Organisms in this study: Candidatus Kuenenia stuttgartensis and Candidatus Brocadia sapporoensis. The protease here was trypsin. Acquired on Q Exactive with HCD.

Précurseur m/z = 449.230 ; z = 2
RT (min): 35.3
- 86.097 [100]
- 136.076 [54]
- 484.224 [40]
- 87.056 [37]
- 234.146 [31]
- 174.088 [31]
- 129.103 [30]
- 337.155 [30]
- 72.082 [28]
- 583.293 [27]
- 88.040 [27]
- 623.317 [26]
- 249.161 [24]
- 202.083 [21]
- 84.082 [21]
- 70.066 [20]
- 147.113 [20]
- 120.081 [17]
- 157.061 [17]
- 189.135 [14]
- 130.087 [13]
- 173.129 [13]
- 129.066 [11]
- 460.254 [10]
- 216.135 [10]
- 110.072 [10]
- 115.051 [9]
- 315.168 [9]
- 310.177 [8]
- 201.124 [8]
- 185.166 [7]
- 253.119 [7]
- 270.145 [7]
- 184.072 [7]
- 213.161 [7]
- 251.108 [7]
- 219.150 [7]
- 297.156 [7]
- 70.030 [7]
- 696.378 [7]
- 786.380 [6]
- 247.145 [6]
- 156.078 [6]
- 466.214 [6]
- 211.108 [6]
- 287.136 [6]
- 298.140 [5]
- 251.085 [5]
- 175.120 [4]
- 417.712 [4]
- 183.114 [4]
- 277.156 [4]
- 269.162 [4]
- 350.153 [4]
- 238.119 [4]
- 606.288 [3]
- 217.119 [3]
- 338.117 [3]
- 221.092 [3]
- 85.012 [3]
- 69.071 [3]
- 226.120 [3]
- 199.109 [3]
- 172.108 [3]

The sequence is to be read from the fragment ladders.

A precursor at m/z 449.230 with charge 2+ means a neutral mass of 896.445 Da.

The y series is read from the C-terminus and starts from water plus a proton (19.018):
y1 147.113: +128.095 = K
y2 234.146: +87.033 = S
y3 337.155: +103.009 = C
y4 484.224: +147.069 = F
y5 583.293: +99.069 = V
y6 696.378: +113.085 = L/I
From the last y ion to the intact peptide (MH+): 201.07 = a mass that would fit N + S

b-ion series, N-terminus onward, starting at 1.007 (a proton):
b2 202.083: +201.076 = a mass that would fit N + S
b3 315.168: +113.085 = L/I

That gives [201.076 Da]LVFCSK; these steps do not settle the rest. L stands for leucine or isoleucine, which have the same mass.

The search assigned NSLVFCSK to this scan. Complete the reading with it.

- NS: calculated 201.075, observed 201.076
Its calculated mass is 896.443 Da, and the precursor gives 896.445.

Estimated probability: 0.99
Fragment matches: 86.10 Imm-L/I, 484.22 y4, 87.06 a1, 234.15 y2, 174.09 a2, 129.10 y1-18, 337.16 y3, 72.08 Imm-V, 583.29 y5, 202.08 b2, 84.08 Imm-K-17, 147.11 y1, 120.08 Imm-F, 130.09 y1-17, 173.13 int SL-28, 216.14 y2-18, 315.17 b3, 201.12 int SL, 185.17 int LV-28, 184.07 b2-18, 213.16 int LV, 219.15 int VF-28, 297.16 b3-18, 696.38 y6, 247.15 int VF, 466.21 y4-18, 298.14 b3-17, 251.09 int FC, 183.11 int SL-18, 350.15 int VFC, 217.12 y2-17, 338.12 int FCS